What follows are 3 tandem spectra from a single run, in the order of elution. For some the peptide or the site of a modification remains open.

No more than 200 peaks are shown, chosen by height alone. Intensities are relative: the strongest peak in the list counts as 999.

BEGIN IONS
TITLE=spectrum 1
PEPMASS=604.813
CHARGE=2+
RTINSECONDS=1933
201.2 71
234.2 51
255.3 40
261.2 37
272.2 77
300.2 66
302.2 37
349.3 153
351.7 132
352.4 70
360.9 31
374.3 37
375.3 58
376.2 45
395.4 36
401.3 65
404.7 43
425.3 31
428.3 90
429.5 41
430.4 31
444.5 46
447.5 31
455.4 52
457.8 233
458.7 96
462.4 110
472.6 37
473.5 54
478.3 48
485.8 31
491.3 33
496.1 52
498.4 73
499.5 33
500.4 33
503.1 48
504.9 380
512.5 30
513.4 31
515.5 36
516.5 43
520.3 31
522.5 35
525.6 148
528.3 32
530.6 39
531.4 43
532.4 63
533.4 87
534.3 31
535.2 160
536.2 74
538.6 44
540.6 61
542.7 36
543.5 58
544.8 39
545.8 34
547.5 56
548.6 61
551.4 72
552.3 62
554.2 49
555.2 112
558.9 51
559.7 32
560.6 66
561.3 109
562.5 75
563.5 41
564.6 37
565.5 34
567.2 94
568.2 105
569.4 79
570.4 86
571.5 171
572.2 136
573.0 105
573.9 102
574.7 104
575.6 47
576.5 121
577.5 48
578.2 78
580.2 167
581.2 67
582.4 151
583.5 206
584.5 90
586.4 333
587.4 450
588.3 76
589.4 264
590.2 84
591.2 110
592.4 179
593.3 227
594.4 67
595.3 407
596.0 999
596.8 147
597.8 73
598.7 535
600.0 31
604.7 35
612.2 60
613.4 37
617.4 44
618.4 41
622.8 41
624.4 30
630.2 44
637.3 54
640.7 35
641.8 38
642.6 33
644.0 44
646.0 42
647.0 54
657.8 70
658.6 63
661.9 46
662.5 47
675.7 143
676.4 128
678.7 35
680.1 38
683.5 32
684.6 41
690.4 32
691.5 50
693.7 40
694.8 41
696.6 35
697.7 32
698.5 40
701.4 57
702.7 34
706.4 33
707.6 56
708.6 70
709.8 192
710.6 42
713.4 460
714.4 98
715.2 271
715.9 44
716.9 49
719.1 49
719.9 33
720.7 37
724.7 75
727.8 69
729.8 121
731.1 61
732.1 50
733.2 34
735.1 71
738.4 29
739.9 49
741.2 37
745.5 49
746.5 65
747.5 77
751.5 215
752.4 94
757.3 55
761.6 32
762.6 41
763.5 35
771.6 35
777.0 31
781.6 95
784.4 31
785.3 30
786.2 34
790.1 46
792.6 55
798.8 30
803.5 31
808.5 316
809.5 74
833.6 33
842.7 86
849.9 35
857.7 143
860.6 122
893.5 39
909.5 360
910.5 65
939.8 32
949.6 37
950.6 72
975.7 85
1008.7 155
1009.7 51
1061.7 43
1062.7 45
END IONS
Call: SLVTGM[+15.9949]AALDSK
Probability: 99%
Species: Mus musculus
Interpreted peaks: 234.2: y2, 349.3: y3, 462.4: y4, 533.4: y5, 751.5: y7, 808.5: y8, 909.5: y9, 1008.7: y10, 504.9: y10²⁺, 561.3: y11²⁺, 201.2: b2, 747.5: b8, 860.6: b9, 975.7: b10, 587.4: b6-H2O or y6-NH3, 596.0: precursor-H2O²⁺, 534.3: y5 iso1, 752.4: y7 iso1, 809.5: y8 iso1, 910.5: y9 iso1, 1009.7: y10 iso1

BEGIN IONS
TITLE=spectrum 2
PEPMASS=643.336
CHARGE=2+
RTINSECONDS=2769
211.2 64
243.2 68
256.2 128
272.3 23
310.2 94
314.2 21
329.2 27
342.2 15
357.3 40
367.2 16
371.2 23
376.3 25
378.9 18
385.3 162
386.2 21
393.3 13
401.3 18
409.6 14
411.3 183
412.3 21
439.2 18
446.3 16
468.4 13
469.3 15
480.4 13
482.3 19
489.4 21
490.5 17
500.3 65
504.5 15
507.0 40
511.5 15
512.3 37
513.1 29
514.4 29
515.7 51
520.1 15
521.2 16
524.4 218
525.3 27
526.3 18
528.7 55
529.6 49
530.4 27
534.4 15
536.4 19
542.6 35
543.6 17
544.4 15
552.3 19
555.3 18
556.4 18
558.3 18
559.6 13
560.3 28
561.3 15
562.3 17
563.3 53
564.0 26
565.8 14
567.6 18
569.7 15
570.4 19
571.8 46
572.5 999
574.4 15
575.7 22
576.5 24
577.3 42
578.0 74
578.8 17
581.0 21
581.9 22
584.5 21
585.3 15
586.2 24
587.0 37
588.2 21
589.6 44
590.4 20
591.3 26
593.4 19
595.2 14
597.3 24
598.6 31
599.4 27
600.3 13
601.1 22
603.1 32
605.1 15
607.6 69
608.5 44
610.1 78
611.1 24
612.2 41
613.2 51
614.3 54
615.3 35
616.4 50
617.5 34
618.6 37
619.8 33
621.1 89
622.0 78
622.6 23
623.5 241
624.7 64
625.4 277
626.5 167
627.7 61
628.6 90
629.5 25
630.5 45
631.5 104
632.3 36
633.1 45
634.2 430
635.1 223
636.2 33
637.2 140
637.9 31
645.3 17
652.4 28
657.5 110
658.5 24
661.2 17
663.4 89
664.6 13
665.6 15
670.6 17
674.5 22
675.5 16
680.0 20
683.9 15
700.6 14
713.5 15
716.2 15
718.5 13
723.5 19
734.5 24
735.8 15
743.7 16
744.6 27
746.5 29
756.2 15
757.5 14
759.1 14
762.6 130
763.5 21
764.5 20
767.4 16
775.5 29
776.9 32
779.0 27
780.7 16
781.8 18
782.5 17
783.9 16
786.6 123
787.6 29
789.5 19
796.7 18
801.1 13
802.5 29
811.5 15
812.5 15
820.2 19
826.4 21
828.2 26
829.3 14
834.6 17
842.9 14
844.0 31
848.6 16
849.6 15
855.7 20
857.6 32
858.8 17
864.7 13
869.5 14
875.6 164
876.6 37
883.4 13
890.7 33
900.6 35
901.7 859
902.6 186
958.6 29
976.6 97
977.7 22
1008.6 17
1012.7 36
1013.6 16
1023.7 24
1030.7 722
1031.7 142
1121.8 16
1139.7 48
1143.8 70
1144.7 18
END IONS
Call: AAIEN[+0.9840]YVLTYK
Probability: 99%
Species: Mus musculus
Interpreted peaks: 310.2: y2, 411.3: y3, 524.4: y4, 623.5: y5, 786.6: y6, 901.7: y7, 1030.7: y8, 1143.8: y9, 572.5: y9²⁺, 256.2: b3, 385.3: b4, 500.3: b5, 663.4: b6, 762.6: b7, 875.6: b8, 976.6: b9, 1139.7: b10, 857.6: b8-H2O, 958.6: b9-H2O, 357.3: a4, 634.2: precursor-H2O²⁺, 386.2: b4 iso1, 412.3: y3 iso1, 525.3: y4 iso1, 664.6: b6 iso1, 763.5: b7 iso1, 787.6: y6 iso1, 858.8: b8-H2O iso1, 876.6: b8 iso1, 902.6: y7 iso1, 977.7: b9 iso1, 1031.7: y8 iso1, 1144.7: y9 iso1

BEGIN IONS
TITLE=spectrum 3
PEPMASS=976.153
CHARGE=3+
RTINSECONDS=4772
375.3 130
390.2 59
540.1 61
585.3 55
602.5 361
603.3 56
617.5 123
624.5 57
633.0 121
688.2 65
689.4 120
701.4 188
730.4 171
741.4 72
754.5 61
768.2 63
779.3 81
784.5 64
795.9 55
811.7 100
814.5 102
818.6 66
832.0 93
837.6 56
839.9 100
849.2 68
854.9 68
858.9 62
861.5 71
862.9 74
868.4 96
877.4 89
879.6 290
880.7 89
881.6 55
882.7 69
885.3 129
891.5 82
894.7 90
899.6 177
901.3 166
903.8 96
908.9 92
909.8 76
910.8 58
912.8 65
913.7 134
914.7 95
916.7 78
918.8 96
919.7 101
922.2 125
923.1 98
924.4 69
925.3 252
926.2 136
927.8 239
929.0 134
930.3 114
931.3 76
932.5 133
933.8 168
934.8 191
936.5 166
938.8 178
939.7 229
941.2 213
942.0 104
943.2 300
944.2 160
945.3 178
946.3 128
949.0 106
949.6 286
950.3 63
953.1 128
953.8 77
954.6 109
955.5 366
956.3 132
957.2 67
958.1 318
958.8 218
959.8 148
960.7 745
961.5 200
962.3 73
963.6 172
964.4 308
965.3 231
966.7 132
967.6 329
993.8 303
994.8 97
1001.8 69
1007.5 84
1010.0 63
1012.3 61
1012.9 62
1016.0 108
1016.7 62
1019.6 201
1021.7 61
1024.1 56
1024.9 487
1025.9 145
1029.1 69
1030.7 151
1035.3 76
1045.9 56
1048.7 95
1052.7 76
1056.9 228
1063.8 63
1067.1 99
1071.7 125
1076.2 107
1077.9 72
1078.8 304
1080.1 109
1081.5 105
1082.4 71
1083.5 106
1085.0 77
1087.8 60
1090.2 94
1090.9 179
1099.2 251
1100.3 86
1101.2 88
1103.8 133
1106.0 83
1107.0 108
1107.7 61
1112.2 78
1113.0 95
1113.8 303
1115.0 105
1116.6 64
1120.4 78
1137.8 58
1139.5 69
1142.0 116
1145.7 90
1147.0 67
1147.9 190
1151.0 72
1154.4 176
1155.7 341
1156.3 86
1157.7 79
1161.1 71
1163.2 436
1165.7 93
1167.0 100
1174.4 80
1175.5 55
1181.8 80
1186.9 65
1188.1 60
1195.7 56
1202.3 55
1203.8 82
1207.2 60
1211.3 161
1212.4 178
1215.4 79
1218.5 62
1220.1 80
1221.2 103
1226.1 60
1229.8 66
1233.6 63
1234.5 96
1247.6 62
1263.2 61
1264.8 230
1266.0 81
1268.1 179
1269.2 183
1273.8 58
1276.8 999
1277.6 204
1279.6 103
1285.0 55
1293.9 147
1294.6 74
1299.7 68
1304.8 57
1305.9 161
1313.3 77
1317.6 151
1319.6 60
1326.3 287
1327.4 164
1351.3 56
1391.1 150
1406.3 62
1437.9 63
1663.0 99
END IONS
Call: SQGGGDSVSPTPPEGLAPGVEAGKGLEM[+15.9949]RK isolated at M+2
Probability: 30%
Other possibilities: SQGGGDSVSPTPPEGLAP[+15.9949]GVEAGKGLEMRK isolated at M+2 [5%]; QRQWIGPTGVNQNM[+15.9949]SFHRSHTATVR isolated at M+2 [5%]; something else [60%]
Interpreted peaks (first sequence): 877.4: y7, 1233.6: y11, 879.6: y17²⁺, 1212.4: y24²⁺, 688.2: b8, 960.7: b21²⁺, 1024.9: b23²⁺, 967.6: y19-H2O²⁺, 955.5: b11-H2O, 1279.6: b14-NH3, 956.3: b11-H2O iso1

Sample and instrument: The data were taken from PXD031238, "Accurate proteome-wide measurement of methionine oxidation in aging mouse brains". Sample origin: Mus musculus. The study presents a stable-isotope (16O/18O hydrogen peroxide) blocking method, MobB, to quantify low in vivo methionine oxidation proteome-wide. It was applied to brain cortices of young (6 months) and old (20 months) male mice, three animals per age, with isotope titration points and technical replicates. Sample details: strain: C57BL/6; material: brain cortex. Protein cleavage by trypsin. MS/MS on Orbitrap Fusion Lumos, fragmentation by CID. Fragment tolerance: 0.5 m/z.